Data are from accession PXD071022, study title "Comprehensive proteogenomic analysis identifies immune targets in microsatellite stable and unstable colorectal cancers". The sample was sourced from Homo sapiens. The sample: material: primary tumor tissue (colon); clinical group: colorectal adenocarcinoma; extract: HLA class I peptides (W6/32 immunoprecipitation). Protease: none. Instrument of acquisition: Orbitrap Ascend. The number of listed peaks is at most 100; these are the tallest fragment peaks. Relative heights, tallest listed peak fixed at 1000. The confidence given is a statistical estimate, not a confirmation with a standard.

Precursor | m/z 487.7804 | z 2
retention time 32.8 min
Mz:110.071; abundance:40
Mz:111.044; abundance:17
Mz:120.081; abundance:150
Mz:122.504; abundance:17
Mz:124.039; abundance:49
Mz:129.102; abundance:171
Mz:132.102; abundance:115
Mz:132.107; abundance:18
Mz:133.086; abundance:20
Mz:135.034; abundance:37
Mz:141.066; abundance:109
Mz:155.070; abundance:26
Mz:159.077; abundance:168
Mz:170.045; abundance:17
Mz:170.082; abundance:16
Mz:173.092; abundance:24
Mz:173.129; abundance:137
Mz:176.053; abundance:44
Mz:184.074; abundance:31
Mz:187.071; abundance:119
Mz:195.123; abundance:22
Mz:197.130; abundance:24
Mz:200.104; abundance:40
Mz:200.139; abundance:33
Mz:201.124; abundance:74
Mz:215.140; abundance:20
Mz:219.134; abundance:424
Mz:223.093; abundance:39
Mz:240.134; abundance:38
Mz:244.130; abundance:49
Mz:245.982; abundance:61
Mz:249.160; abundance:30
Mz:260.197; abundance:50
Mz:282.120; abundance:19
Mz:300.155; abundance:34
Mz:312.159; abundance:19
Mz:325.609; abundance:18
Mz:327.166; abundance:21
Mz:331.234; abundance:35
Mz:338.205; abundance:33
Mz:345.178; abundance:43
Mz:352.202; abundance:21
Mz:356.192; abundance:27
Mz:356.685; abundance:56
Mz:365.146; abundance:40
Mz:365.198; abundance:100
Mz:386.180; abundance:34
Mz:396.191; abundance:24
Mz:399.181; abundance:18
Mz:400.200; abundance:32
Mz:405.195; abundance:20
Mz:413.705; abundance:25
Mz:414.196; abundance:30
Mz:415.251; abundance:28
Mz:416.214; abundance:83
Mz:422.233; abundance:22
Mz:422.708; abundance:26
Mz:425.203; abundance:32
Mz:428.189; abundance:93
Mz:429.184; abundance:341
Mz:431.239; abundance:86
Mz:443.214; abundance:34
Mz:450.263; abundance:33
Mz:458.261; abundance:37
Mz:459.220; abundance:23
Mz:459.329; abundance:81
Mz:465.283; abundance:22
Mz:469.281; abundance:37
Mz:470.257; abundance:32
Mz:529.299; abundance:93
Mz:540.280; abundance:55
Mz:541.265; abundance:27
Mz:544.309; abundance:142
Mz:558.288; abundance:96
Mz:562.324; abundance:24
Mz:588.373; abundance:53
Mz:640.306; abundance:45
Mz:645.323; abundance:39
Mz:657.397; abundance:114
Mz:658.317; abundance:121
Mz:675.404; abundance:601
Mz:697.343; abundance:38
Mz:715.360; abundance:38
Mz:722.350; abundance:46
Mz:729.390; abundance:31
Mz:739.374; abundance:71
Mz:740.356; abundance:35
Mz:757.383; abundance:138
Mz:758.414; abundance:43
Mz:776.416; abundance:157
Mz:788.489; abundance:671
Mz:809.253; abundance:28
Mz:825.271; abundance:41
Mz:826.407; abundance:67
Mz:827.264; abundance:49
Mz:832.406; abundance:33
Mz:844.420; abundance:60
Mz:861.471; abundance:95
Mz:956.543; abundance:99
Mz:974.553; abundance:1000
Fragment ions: prec at 974.553; y7 at 788.489; y6 at 675.404; a2 at 159.077; b2 at 187.071; y1 at 132.102; y6-H2O at 657.397; int SEKA at 416.214; y4 at 459.329; y5 at 588.373; y2 at 260.197; int SEK at 345.178; b7 at 715.360; int ISEK at 458.261; y3 at 331.234; b3 at 300.155; y8-H2O²⁺ at 450.263; y6²⁺ at 338.205; b8²⁺ at 422.233; int SEK-H2O at 327.166
Suggested sequence: GEISEKAKL (prob. 99%)
Modified residues: none; Molecular formula: C42H75N11O15; Monoisotopic mass: 973.5444 Da; Taxon: Homo sapiens; Observed mass: 973.546 Da; Order taken from the database: G1-E2